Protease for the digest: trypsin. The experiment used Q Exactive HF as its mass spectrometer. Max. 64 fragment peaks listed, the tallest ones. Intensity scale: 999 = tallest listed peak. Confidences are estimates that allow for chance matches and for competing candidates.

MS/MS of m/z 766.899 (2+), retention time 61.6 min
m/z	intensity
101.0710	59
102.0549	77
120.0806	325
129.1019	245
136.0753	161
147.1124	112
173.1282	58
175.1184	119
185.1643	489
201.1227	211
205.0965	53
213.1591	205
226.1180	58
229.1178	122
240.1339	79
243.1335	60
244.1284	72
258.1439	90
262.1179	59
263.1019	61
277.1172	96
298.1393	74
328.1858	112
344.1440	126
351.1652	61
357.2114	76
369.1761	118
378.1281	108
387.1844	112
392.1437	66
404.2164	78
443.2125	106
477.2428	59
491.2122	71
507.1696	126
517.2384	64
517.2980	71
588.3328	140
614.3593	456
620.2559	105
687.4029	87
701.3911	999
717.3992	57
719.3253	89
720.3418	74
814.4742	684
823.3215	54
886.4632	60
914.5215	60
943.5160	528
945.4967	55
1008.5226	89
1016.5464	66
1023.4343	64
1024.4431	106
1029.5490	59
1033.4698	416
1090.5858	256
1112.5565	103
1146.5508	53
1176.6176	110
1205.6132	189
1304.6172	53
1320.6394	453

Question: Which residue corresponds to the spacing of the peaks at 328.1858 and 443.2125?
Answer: It works out to 115.0267, which fits aspartate (D) (residue mass 115.0269).

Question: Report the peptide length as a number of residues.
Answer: 13 residues.

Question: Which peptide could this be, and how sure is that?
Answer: VLDDFEISPIQTR
Probability correct: 99%

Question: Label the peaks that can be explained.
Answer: 175.1184 = y1; 614.3593 = y5; 701.3911 = y6; 814.4742 = y7; 943.5160 = y8; 1090.5858 = y9; 1205.6132 = y10; 1320.6394 = y11; 213.1591 = b2; 328.1858 = b3; 443.2125 = b4; 719.3253 = b6; 185.1643 = a2; 173.1282 = internal-IS-CO; 201.1227 = internal-IS; 229.1178 = internal-LD; 243.1335 = internal-EI; 263.1019 = internal-DF; 277.1172 = internal-FE; 344.1440 = internal-LDD; 378.1281 = internal-DDF; 392.1437 = internal-DFE; 491.2122 = internal-LDDF; 507.1696 = internal-DDFE; 101.0710 = imm. Q; 102.0549 = imm. E; 120.0806 = imm. F

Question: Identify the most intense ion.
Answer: The peak at m/z 701.3911 is y6: the last 6 residues (SPIQTR), charge 1+.

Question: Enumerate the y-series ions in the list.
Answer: y1, y5, y6, y7, y8, y9, y10 and y11.

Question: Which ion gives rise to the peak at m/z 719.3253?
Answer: mz=719.3253; ion=b6; description=the first 6 residues (VLDDFE), charge 1+